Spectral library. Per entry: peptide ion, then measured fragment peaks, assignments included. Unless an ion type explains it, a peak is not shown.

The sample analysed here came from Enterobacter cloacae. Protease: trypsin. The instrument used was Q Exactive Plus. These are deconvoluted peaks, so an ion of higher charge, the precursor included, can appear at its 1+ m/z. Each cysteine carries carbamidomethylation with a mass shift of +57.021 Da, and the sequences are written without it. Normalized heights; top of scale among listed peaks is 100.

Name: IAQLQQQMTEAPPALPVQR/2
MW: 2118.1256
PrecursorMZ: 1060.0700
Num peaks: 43
175.119 3 y1
185.128 1 b2
200.103 2 AQ internal
214.155 1 QL-CO internal
242.150 3 QL internal
257.125 3 QQ internal
303.178 2 y2
313.188 15 b3
370.209 3 QLQ internal
379.234 1 PPAL internal
385.185 1 QQQ internal
398.277 1 a4
426.272 6 b4
441.247 3 AQLQ internal
482.273 2 y4-NH3
498.268 2 QLQQ internal
499.300 42 y4
537.307 2 b5-NH3
554.331 5 b5
612.385 8 y5
665.365 2 b6-NH3
780.476 8 y7
793.420 2 b7-NH3
810.449 5 b7
860.505 4 y8-NH3
877.527 100 y8
924.470 2 b8-NH3
941.492 4 b8
948.564 24 y9
1024.519 2 b9-H2O
1077.608 11 y10
1153.569 3 b10-H2O
1178.658 25 y11
1225.598 2 b11-NH3
1242.619 4 b11
1309.695 22 y12
1420.735 5 y13-NH3
1437.752 17 y13
1547.804 1 y14-H2O
1548.784 8 y14-NH3
1565.810 14 y14
1675.852 3 y15-H2O
1693.873 7 y15
Confidence in the match: 99%

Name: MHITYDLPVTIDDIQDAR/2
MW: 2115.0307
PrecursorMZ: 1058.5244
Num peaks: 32
175.119 8 y1
201.123 3 VT internal
223.156 2 HI-CO internal
229.118 3 DL internal
241.112 4 a2
246.157 20 y2
251.151 3 HI internal
269.107 68 b2
326.171 5 DLP internal
382.192 38 b3
465.228 8 b4-H2O
483.240 10 b4
489.239 9 y4
602.324 20 y5
628.295 6 b5-H2O
646.303 4 b5
717.353 13 y6
761.330 27 b6
832.380 6 y7
846.424 6 a7
856.402 5 b7-H2O
874.416 16 b7
945.468 3 y8
1046.515 8 y9
1145.582 3 y10
1242.635 100 y11
1355.717 28 y12
1470.748 29 y13
1633.806 21 y14
1734.855 44 y15
1847.948 28 y16
2116.037 11 p
Confidence in the match: 99%

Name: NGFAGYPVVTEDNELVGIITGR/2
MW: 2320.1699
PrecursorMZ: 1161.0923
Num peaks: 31
169.134 2 PV-CO internal
172.072 2 b2
197.129 2 PV internal
232.140 2 y2
296.197 2 PVV internal
319.141 7 b3
333.189 4 y3
390.179 1 b4
430.174 9 b5-NH3
446.274 6 y4
447.204 1 b5
582.267 3 a6
592.251 2 b6-H2O
593.238 6 b6-NH3
610.259 2 b6
616.380 9 y6
715.449 4 y7
828.533 3 y8
957.578 1 y9
1071.619 8 y10
1186.646 5 y11
1315.688 6 y12
1416.736 24 y13
1515.806 14 y14
1614.876 2 y15
1615.868 2 y15 isotope
1693.910 1 y16-H2O
1694.903 3 y16-NH3
1711.925 100 y16
1874.996 4 y17
1932.009 8 y18
Confidence in the match: 99%

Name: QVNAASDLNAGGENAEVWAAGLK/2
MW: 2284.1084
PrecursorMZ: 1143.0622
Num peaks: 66
158.092 2 NA-CO internal
159.092 4 Imm-W
186.088 8 NA internal
200.103 3 AAG internal
200.140 16 a2
210.124 4 b2-H2O
211.108 5 b2-NH3
228.135 15 b2
257.124 8 NAA internal
260.198 5 y2
285.156 4 VNA internal
317.219 25 y3
324.167 8 b3-H2O
325.150 35 b3-NH3
342.178 17 b3
356.193 3 VNAA internal
388.257 29 y4
395.205 8 b4-H2O
396.188 55 b4-NH3
413.214 19 b4
456.260 2 a5
459.293 37 y5
466.243 6 b5-H2O
467.226 39 b5-NH3
484.253 12 b5
553.277 3 b6-H2O
554.255 12 b6-NH3
571.286 4 b6
645.373 67 y6
668.301 10 b7-H2O
669.289 11 b7-NH3
686.310 12 b7
744.442 24 y7
781.381 6 b8-H2O
782.371 10 b8-NH3
799.395 8 b8
873.486 17 y8
895.428 5 b9-H2O
896.417 4 b9-NH3
913.437 3 b9
944.524 14 y9
966.465 4 b10-H2O
967.445 24 b10-NH3
984.466 4 b10
1058.570 22 y10
1187.603 7 y11
1209.540 3 b13-H2O
1244.630 28 y12
1284.613 3 y13-NH3
1301.650 100 y13
1372.687 69 y14
1395.626 3 b15-NH3
1469.708 11 y15-NH3
1486.729 82 y15
1582.787 3 y16-NH3
1599.814 31 y16
1622.726 4 b17-H2O
1697.816 2 y17-NH3
1714.844 31 y17
1784.850 8 y18-NH3
1801.874 66 y18
1855.873 3 y19-NH3
1872.905 30 y19
1943.967 5 y20
2057.972 3 y21
2058.990 4 y21 isotope
Confidence in the match: 99%